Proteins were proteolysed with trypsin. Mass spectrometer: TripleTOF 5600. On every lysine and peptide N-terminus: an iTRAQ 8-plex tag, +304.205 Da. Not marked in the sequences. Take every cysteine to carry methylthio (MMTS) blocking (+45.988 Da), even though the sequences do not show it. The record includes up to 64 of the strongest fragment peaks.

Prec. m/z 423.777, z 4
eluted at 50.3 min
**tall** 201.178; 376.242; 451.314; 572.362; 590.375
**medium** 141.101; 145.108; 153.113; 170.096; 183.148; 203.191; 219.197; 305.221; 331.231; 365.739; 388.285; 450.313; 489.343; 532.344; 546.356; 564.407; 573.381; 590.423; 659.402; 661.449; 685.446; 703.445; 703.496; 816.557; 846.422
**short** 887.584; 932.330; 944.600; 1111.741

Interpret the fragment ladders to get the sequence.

The precursor's neutral mass is 1691.079 Da, given m/z 423.777 and charge 4+.

y-ion series, C-terminus onward, starting at 19.018 (water plus a proton):
y1 451.314: +432.296 = K(+304.21)
y2 564.407: +113.093 = L/I
y3 661.449: +97.042 = P
Delta mass, final y ion to intact peptide (MH+): 1030.64 = a stretch that the mass alone does not identify

Beginning at a proton (1.007), read the b ions from the N-terminus:
b1 376.242: +375.235 = A with the terminal +304.21
b2 489.343: +113.101 = L/I
b3 590.375: +101.032 = T
b5 816.557: +226.182 = perhaps L/I + L/I
b6 887.584: +71.027 = A
b7 944.600: +57.016 = G

Joining the ladders at b 944.600 and y 661.449: 87.04 = S

Partial sequence: ALT{226.182}AGSPLK. L is written for L/I.

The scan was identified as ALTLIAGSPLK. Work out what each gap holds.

LI accounts for the 226.182 gap (calc. 226.168).
Whole peptide: calculated 1691.081 Da, measured 1691.079.

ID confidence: 99%
Identified fragments:
| m/z | ion |
|---|---|
| 451.314 | y1 |
| 564.407 | y2 |
| 661.449 | y3 |
| 331.231 | y3^2 |
| 376.242 | b1 |
| 489.343 | b2 |
| 590.375 | b3 |
| 816.557 | b5 |
| 887.584 | b6 |
| 944.600 | b7 |
| 365.739 | y4-H2O^2 |
| 572.362 | b3-H2O |
| 685.446 | b4-H2O |